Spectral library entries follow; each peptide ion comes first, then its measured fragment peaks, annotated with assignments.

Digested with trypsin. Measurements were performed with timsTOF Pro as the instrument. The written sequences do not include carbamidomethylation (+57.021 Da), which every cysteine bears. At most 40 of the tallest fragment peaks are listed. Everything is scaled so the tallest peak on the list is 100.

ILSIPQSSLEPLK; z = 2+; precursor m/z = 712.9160
- 227.170	5 = b2
- 296.193	29 = b3-H2O
- 313.149	1 = internal-PQS
- 314.204	23 = b3
- 357.246	9 = y3
- 381.282	8
- 399.291	10 = a4
- 400.175	2
- 409.275	16 = b4-H2O
- 427.287	4 = b4
- 428.285	2
- 468.274	2 = y4-H2O
- 485.272	1
- 486.287	4 = y4
- 491.263	3 = y9-NH3++
- 495.248	3
- 499.774	22 = y9++
- 513.265	2
- 556.317	4 = y10++
- 599.371	2 = y5
- 614.310	2
- 624.289	3
- 625.275	1
- 642.301	16 = internal-PQSSLE
- 686.401	4 = y6
- 703.905	2 = prec-H2O++
- 739.350	2
- 773.430	11 = y7
- 824.438	1
- 825.450	1
- 852.430	2
- 884.465	3 = y8-NH3
- 901.488	4 = y8
- 980.524	1 = y9-H2O
- 998.542	100 = y9
- 1111.623	3 = y10
- 1198.656	17 = y11
- 1311.747	1 = y12
Est. probability: 0.99